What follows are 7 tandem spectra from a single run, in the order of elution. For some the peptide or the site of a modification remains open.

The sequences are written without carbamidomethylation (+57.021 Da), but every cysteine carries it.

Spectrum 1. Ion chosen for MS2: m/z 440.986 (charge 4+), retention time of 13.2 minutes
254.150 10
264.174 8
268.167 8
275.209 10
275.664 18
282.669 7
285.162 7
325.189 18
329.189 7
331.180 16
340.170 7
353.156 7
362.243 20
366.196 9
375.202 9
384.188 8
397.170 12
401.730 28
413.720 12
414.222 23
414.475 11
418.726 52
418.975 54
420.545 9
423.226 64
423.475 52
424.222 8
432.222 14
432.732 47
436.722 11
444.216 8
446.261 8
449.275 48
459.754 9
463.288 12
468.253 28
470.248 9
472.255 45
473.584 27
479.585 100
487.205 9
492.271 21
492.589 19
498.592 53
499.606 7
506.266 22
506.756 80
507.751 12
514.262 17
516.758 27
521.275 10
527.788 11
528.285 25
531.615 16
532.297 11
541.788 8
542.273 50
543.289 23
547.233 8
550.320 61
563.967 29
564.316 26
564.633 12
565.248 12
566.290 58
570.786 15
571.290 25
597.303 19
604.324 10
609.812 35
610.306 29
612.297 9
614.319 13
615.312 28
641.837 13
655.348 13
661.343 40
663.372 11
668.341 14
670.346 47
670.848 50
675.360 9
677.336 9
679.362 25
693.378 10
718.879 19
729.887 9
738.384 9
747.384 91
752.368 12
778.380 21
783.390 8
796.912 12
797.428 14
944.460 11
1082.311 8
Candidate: APVGPGGAK[Methyl]DAFETSSKK
Conf.: fair
Close rivals: APVGPGGAKD[Methyl]AFETSSKK (speculative)
Too few site-determining ions to place the modification firmly.
Assignments (first sequence):
254.150	internal-PVG
268.167	b3
275.209	y2
275.664	y5^2+
325.189	b4
331.180	y6-H2O^2+
362.243	y3
413.720	y7^2+
423.226	y17^4+
423.475	y17^4+ isotope
424.222	b10-NH3^2+
432.732	b10^2+
449.275	y4
468.253	b11^2+
479.585	y14^3+
498.592	y15^3+
506.756	y9^2+
531.615	y16^3+
541.788	b12^2+
550.320	y5
563.967	y17^3+
597.303	b13-H2O^2+
604.324	y11-H2O^2+
641.837	y12^2+
670.346	y13^2+
670.848	y13^2+ isotope
679.362	y6
718.879	y14^2+
738.384	y15-H2O^2+
747.384	y15^2+
796.912	y16^2+

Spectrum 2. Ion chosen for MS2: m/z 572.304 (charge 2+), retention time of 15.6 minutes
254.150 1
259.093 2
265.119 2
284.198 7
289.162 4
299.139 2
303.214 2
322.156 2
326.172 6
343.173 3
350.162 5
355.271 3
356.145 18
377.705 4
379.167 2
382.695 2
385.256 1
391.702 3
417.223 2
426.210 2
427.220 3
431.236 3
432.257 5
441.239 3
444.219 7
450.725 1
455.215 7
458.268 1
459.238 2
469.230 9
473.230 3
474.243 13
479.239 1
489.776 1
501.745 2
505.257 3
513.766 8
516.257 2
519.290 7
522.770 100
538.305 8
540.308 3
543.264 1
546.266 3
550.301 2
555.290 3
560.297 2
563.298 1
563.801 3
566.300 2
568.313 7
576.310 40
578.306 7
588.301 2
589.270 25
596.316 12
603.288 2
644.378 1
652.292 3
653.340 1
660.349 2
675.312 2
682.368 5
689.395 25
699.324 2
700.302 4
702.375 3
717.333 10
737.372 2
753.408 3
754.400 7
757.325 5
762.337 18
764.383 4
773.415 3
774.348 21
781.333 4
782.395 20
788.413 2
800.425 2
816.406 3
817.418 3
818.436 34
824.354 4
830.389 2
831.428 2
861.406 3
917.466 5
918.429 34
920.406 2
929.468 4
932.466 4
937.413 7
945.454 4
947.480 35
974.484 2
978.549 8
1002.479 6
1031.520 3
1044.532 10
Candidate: VPEELGSGTVR
Conf.: firm
Assignments:
259.093	internal-EE
326.172	b3
356.145	internal-PEE
427.220	a4
432.257	y4
455.215	b4
469.230	internal-PEEL
474.243	y9^2+
513.766	y10-H2O^2+
519.290	y5
522.770	y10^2+
563.298	parent-H2O^2+
576.310	y6
689.395	y7
800.425	y8-H2O
818.436	y8
929.468	y9-H2O
947.480	y9
1044.532	y10

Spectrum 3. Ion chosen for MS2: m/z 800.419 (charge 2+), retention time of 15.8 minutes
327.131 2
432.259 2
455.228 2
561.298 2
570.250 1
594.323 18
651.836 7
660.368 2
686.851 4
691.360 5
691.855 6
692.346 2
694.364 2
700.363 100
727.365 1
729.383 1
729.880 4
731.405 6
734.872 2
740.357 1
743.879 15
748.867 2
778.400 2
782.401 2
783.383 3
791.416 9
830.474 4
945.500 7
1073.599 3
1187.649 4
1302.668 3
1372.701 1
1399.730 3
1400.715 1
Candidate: ISPN[Deamidated]NKDVAVESVAR
Conf.: firm
Assignments:
327.131	internal-PN[Deamidated]N
432.259	y4
455.228	internal-PN[Deamidated]NK
561.298	y5
570.250	internal-PN[Deamidated]NKD
594.323	y11^2+
651.836	y12^2+
660.368	y6
691.360	y13-H2O^2+
691.855	y13-NH3^2+
700.363	y13^2+
731.405	y7
734.872	y14-H2O^2+
743.879	y14^2+
791.416	parent-H2O^2+
830.474	y8
945.500	y9
1073.599	y10
1187.649	y11
1302.668	y12
1399.730	y13

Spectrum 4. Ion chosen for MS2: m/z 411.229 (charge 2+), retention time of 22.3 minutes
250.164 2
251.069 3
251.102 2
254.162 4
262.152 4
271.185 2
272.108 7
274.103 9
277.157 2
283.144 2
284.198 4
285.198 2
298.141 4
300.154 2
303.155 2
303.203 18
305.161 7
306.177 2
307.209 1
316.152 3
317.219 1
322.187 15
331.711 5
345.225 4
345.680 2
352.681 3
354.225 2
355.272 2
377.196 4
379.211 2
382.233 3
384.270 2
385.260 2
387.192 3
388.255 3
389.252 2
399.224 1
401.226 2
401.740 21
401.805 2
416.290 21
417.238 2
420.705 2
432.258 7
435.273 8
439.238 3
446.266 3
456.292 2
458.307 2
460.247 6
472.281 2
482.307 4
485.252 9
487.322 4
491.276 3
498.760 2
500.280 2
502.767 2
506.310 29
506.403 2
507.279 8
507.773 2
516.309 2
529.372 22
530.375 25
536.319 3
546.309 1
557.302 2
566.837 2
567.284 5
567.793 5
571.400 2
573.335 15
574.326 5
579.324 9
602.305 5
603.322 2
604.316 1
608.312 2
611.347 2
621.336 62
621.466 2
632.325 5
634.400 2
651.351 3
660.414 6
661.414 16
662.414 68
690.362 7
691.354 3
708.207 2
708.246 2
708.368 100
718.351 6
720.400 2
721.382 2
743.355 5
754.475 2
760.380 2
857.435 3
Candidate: LSDALFR
Conf.: firm
Assignments:
274.103	internal-SDA
298.141	b3-H2O
300.154	internal-DAL
305.161	y2-NH3
316.152	b3
322.187	y2
345.680	y6-H2O^2+
387.192	b4
435.273	y3
472.281	a5
500.280	b5
506.310	y4
603.322	y5-H2O
604.316	y5-NH3
621.336	y5
690.362	y6-H2O
691.354	y6-NH3
708.368	y6

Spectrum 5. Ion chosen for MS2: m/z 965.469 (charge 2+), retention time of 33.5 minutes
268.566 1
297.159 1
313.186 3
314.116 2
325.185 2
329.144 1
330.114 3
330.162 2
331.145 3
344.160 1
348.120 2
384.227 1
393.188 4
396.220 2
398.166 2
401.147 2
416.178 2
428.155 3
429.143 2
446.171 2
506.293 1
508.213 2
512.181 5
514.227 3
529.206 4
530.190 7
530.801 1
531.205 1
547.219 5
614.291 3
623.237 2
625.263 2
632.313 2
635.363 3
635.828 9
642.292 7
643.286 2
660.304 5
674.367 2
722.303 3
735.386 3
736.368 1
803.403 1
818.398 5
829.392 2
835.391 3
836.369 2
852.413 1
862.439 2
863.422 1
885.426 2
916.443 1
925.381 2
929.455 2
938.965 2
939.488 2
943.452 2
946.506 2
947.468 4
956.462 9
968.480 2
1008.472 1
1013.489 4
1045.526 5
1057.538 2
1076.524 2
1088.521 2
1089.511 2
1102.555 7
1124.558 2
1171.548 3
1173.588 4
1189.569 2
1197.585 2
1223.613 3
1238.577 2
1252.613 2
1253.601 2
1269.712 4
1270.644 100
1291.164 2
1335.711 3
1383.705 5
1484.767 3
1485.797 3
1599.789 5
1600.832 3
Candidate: QAMDTIPAGPIIVDDW[Dioxidation]R
Conf.: good
Assignments:
314.116	b3-NH3
330.114	internal-MDT-H2O
331.145	b3
348.120	internal-MDT
393.188	y2
428.155	b4-H2O
429.143	b4-NH3
446.171	b4
508.213	y3
529.206	b5-H2O
530.190	b5-NH3
547.219	b5
623.237	y4
635.828	y11^2+
642.292	b6-H2O
643.286	b6-NH3
660.304	b6
722.303	y5
835.391	y6
885.426	b9
956.462	parent-H2O^2+
1045.526	y8
1102.555	y9
1173.588	y10
1252.613	y11-H2O
1253.601	y11-NH3
1270.644	y11
1383.705	y12
1484.767	y13
1599.789	y14

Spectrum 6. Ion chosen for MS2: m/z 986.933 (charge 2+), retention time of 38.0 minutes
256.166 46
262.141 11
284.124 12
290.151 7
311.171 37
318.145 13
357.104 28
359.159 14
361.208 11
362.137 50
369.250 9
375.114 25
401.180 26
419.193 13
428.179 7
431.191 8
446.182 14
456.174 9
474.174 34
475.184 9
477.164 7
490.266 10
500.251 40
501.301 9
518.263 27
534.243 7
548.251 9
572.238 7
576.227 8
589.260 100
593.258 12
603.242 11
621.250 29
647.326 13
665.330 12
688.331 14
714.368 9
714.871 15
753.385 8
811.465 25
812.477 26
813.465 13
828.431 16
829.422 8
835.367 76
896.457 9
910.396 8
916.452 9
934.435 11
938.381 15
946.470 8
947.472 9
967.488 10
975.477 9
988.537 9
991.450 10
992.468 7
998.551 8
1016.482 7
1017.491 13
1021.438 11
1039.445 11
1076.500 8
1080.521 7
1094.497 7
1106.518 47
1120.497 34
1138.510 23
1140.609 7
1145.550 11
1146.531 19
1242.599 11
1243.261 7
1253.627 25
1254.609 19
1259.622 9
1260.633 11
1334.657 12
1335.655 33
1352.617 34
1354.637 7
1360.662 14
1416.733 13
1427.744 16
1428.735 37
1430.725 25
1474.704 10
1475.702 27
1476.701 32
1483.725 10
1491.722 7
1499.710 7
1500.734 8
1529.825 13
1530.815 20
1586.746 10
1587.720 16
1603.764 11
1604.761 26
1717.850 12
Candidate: DDSGVFPGYTVPNVYDPM
Conf.: good
Assignments:
311.171	internal-VPN
318.145	internal-PGY
357.104	b4-H2O
359.159	internal-DSGV
362.137	y3
375.114	b4
419.193	internal-PGYT
456.174	b5-H2O
518.263	internal-PGYTV
589.260	internal-PNVYD
593.258	a6
603.242	b6-H2O
621.250	b6
835.367	y7
910.396	a9
934.435	y8
938.381	b9
1021.438	b10-H2O
1039.445	b10
1120.497	b11-H2O
1138.510	b11
1352.617	y12

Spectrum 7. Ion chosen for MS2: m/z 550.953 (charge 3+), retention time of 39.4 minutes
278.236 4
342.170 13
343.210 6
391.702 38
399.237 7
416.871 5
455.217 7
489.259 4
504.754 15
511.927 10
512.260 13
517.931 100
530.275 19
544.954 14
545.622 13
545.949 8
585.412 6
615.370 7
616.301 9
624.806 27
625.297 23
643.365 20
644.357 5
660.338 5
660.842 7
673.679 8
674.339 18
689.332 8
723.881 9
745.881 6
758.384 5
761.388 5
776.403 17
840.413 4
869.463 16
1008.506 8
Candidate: LREMIPEVLEVVSV, carrying a calcium ion in place of two protons (+37.947 Da) at an undetermined site
Conf.: good
Assignments:
399.237	b3
512.260	b4-H2O
530.275	b4
544.954	parent-H2O^3+
615.370	a5
616.301	b10-NH3^2+
624.806	b10^2+
643.365	b5
674.339	b11^2+
723.881	b12^2+
758.384	b13-H2O^2+
869.463	b7
1008.506	y9

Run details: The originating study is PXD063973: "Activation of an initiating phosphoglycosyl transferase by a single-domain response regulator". Species of origin: Myxococcus xanthus DK 1622. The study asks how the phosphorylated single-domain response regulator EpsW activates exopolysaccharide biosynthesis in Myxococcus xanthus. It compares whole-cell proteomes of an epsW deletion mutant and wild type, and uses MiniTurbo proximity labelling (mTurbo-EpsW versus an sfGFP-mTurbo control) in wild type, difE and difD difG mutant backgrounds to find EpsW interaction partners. Cells grown exponentially in 1% CTT broth; whole-cell SLS lysis, trypsin digest and DIA, or biotin labelling, streptavidin pull-down and on-bead digest with DDA; nanoLC C18, Orbitrap Exploris 480, HCD. The sample: strain: DK1622 background; material: cells. Enzymatic digestion was performed using trypsin. MS/MS on Orbitrap Exploris 480, fragmentation by HCD.